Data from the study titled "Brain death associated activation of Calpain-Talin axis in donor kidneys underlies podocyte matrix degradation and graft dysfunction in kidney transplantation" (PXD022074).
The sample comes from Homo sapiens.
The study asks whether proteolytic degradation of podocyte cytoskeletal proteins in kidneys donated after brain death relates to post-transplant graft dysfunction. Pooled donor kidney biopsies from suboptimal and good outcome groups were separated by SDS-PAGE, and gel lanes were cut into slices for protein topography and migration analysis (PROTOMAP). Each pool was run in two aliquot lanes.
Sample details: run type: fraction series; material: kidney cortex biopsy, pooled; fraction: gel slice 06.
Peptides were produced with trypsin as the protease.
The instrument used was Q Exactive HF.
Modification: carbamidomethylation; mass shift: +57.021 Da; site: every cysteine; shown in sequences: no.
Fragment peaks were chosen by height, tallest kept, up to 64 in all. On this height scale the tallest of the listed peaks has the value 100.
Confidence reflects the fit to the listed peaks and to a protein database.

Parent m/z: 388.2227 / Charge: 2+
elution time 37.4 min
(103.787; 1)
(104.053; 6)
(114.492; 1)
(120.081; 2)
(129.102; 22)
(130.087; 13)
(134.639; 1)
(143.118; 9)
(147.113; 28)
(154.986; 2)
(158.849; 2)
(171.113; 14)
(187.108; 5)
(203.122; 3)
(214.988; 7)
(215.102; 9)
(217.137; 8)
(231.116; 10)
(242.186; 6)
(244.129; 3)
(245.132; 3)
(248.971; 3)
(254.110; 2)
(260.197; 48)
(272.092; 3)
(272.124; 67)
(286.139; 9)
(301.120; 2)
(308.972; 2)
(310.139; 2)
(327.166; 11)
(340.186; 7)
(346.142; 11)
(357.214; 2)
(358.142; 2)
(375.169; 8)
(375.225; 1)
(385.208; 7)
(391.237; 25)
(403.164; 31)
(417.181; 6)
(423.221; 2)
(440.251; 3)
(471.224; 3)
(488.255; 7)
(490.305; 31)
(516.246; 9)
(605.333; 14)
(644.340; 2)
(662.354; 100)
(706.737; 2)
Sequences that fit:
1) IGDVMLK	0.99
Theoretical neutral mass: 774.4310 Da | Precursor mass error: -0.1 ppm | Intensity explained: 86% | Backbone bonds with an ion: 6 of 6 | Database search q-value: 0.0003 | Taxon: Homo sapiens | Neutral mass: 774.431 Da
Identified fragments:
104.05	imm M
129.10	y1-H2O
130.09	y1-NH3
143.12	a2
147.11	y1
171.11	b2
187.11	int DV-CO
203.12	int VM-CO
215.10	int DV
217.14	int ML-CO
231.12	int VM
242.19	y2-H2O
245.13	int ML
260.20	y2
272.12	int GDV
286.14	b3
346.14	int DVM
357.21	a4
385.21	b4
391.24	y3
403.16	int GDVM
488.26	a5
490.31	y4
516.25	b5
605.33	y5
644.34	y6-H2O
662.35	y6